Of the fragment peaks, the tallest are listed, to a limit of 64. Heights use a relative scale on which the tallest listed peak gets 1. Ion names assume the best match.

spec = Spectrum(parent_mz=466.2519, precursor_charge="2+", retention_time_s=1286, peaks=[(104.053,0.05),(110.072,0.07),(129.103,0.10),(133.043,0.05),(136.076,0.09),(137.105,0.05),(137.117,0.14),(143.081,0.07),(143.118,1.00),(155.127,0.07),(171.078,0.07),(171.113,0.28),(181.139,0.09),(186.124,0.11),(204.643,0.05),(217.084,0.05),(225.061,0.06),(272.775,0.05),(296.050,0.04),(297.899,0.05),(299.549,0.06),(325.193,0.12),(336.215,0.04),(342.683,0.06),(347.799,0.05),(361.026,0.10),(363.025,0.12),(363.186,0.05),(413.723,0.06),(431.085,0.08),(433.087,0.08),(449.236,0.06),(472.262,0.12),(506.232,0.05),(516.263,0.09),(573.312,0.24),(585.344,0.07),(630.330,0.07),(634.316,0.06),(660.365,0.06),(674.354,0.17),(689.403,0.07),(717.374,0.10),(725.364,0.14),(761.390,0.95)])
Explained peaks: 143.118 = a2, 171.113 = b2, 181.139 = y1, 325.193 = y3, 472.262 = y4, 573.312 = y5, 674.354 = y6, 761.390 = y7
Leading candidate: AVSTTFGSR(+6.02) - near certain
PTMs: a heavy SILAC label on R9
Elemental formula: C33[13C]6H64N12O14
Calculated monoisotopic mass: 930.4866 Da
Precursor mass error: +2.8 ppm
Cleavages seen: 6 of 8
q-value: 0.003
Protein: Disco-interacting protein 2 homolog B (DIP2B, Q9P265)
Protein positions: 1311-1319
Species: Homo sapiens
Observed mass: 930.489 Da
Residues whose order the peaks leave open: A1-V2, G7-S8

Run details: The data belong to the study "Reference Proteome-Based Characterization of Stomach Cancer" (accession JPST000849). Organism: Homo sapiens. Recorded for this sample: strain: MKN-74; material: cells; health: stomach cancer; fraction: fraction 7. The proteins were cleaved with trypsin. Instrument: Q Exactive (fragmentation by HCD).